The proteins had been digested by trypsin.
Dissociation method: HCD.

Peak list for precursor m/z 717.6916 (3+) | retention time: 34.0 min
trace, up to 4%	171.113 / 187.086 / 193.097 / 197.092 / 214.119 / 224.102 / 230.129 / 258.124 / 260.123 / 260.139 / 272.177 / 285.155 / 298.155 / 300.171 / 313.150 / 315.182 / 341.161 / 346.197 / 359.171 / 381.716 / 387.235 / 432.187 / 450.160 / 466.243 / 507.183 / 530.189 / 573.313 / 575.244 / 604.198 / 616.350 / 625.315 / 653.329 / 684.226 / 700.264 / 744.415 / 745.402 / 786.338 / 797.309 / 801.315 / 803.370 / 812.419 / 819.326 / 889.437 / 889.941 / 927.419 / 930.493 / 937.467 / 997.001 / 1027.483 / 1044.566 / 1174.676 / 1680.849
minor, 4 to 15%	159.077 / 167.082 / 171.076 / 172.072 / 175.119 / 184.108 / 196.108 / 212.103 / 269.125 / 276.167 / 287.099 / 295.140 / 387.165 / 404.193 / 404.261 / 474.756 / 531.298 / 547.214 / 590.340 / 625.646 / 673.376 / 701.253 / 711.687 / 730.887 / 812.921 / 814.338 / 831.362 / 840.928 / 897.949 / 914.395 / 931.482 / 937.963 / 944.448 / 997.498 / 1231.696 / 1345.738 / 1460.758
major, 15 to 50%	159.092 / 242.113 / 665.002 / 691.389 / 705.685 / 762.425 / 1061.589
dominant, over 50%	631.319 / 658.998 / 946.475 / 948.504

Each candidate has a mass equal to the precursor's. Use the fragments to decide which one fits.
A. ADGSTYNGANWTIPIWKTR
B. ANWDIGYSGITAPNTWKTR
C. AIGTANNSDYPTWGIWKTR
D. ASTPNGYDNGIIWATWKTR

ASTPNGYDNGIIWATWKTR, option D.

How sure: high
Assigned peaks: 175.119 -> y1, 276.167 -> y2, 404.261 -> y3, 590.340 -> y4, 691.389 -> y5, 346.197 -> y5++, 762.425 -> y6, 381.716 -> y6++, 948.504 -> y7, 474.756 -> y7++, 1061.589 -> y8, 531.298 -> y8++, 1174.676 -> y9, 1231.696 -> y10, 616.350 -> y10++, 1345.738 -> y11, 673.376 -> y11++, 1460.758 -> y12, 730.887 -> y12++, 812.419 -> y13++, 1680.849 -> y14, 840.928 -> y14++, 897.949 -> y15++, 946.475 -> y16++, 631.319 -> y16+++, 997.001 -> y17++, 665.002 -> y17+++, 159.077 -> b2, 260.123 -> b3, 387.235 -> y3-NH3, 573.313 -> y4-NH3, 744.415 -> y6-H2O, 745.402 -> y6-NH3, 930.493 -> y7-H2O, 931.482 -> y7-NH3, 466.243 -> y7-NH3++, 1044.566 -> y8-NH3, 889.437 -> y15-NH3++, 937.467 -> y16-H2O++, 937.963 -> y16-NH3++, 242.113 -> b3-H2O, 711.687 -> precursor-H2O+++, 171.113 -> internal GI, 172.072 -> internal NG, 184.108 -> internal PN-CO, 212.103 -> internal PN, 230.129 -> internal WA-CO, 258.124 -> internal WA, 269.125 -> internal PNG, 272.177 -> internal IW-CO, 285.155 -> internal NGI, 287.099 -> internal DNG, 295.140 -> internal TPN-H2O, 300.171 -> internal IW, 313.150 -> internal TPN, 315.182 -> internal WK, 341.161 -> internal WAT-H2O, 359.171 -> internal WAT, 432.187 -> internal PNGY, 450.160 -> internal NGYD, 547.214 -> internal PNGYD, 159.092 -> Imm-W, 812.921 -> y13++ isotope, 889.941 -> y15-NH3++ isotope, 997.498 -> y17++ isotope